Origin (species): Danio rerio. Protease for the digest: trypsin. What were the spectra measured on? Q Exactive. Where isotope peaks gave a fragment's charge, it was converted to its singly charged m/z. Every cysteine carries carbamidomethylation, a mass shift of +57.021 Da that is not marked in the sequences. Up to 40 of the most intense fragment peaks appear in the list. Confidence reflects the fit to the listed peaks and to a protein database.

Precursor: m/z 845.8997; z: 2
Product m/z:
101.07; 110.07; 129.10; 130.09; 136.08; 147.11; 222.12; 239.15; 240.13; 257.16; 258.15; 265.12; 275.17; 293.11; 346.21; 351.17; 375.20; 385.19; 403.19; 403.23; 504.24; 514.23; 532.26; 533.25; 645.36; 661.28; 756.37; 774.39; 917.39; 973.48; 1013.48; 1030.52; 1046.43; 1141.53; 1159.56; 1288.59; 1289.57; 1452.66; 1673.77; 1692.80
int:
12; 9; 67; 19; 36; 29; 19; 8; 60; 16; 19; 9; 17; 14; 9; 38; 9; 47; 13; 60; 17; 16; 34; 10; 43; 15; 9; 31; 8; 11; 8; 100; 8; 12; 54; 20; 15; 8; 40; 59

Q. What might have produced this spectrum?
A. {"(pyro)-QKYEEGQAELEGAQK": "secure, 99%"}

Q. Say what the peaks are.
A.
| m/z | ion |
|---|---|
| 101.07 | Imm-Q |
| 129.10 | y1-H2O |
| 130.09 | y1-NH3 |
| 136.08 | Imm-Y |
| 147.11 | y1 |
| 222.12 | b2-H2O |
| 240.13 | b2 |
| 257.16 | y2-H2O |
| 258.15 | y2-NH3 |
| 265.12 | int(YE-CO) |
| 275.17 | y2 |
| 293.11 | int(YE) |
| 346.21 | y3 |
| 375.20 | a3 |
| 385.19 | b3-H2O |
| 403.19 | b3 |
| 403.23 | y4 |
| 514.23 | b4-H2O |
| 645.36 | y6 |
| 661.28 | b5 |
| 774.39 | y7 |
| 917.39 | b8 |
| 973.48 | y9 |
| 1013.48 | y10-NH3 |
| 1030.52 | y10 |
| 1046.43 | b9 |
| 1159.56 | y11 |

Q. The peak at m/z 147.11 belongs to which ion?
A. At m/z 147.11: y1, corresponding to the last residue (K), charge 1+.

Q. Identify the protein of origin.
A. Myosin heavy chain, fast skeletal muscle (zgc:66156, A0AB32TF38), residues 1461 to 1475 (other genes whose proteins hold it: 9).